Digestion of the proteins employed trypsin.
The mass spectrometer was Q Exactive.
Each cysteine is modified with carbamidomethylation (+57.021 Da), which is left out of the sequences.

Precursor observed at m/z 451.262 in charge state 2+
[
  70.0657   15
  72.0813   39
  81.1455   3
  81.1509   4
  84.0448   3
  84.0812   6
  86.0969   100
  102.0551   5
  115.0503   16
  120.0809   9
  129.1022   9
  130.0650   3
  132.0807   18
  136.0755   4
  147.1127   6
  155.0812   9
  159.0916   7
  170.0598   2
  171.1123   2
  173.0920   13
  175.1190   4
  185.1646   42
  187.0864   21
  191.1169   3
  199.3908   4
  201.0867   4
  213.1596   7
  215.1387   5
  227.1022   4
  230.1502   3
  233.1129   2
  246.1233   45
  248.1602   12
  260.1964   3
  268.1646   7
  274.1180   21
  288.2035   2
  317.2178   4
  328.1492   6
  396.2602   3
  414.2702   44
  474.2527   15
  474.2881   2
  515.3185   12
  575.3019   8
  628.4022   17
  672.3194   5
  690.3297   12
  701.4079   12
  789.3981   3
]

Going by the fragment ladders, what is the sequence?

For precursor m/z 451.262 and charge 2+: neutral mass 900.509 Da.

Here is the y series, read from the C-terminus and starting from water plus a proton (19.018):
y1 147.1127: +128.0949 = K
y2 260.1964: +113.0837 = L/I
y3 317.2178: +57.0214 = G
y4 414.2702: +97.0524 = P
y5 515.3185: +101.0483 = T
y6 628.4022: +113.0837 = L/I
Step from the final y ion to the whole peptide (MH+): 273.11 = a gap that fits C(+57.02) + L/I, or S + W (order open)

The steps fix <273.11>LTPGLK, where a mass stands for residues that they leave open. L is written for L/I.

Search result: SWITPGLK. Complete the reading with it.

273.11 Da is SW, whose residues add up to 273.111.
The whole peptide comes to 900.507 Da, against 900.509 measured.

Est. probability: 98%
What each peak is:
70.0657 P immonium
84.0812 K-NH3 immonium
86.0969 L/I immonium
129.1022 y1-H2O
147.1127 y1
155.0812 internal-PG
159.0916 W immonium
171.1123 internal-GL
215.1387 internal-IT
246.1233 a2
260.1964 y2
268.1646 internal-PGL
274.1180 b2
317.2178 y3
396.2602 y4-H2O
414.2702 y4
515.3185 y5
628.4022 y6